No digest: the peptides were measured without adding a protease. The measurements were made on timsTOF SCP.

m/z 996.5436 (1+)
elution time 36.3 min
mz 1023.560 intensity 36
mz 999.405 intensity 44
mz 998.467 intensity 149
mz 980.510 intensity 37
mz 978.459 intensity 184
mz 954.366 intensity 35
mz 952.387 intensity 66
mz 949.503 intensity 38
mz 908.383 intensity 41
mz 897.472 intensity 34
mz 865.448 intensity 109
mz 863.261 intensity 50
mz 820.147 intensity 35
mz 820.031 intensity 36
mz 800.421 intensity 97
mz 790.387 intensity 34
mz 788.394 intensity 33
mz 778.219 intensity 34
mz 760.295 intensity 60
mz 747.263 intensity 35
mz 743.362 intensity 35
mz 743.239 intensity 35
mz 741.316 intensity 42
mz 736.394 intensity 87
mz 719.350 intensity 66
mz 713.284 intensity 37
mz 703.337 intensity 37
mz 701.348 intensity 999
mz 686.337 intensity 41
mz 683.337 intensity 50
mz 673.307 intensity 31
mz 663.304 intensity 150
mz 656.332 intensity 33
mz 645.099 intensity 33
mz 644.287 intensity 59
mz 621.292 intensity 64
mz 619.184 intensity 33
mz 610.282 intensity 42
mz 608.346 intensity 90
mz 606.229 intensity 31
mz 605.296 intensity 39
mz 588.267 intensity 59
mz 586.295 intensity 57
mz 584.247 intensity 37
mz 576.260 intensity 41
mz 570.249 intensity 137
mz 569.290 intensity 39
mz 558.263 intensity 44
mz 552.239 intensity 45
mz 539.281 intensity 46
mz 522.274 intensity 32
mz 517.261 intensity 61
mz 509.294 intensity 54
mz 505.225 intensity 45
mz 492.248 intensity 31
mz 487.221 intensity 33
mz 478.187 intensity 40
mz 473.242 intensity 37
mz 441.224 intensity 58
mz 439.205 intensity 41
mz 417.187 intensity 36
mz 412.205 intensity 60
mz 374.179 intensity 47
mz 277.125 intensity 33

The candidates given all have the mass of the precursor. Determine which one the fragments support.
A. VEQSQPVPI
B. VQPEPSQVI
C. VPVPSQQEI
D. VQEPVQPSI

C, that is, VPVPSQQEI. Matches among the b and y ions: 2 for A, 2 for B, 7 for C and 2 for D.

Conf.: confident, 99%
Fragment annotation:
y(4) 517.261
PSQQE internal 570.249
y(5)-H2O 586.295
b(6) 608.346
y(6)-H2O 683.337
y(6) 701.348
b(7) 736.394
y(7) 800.421
b(8) 865.448
y(8) 897.472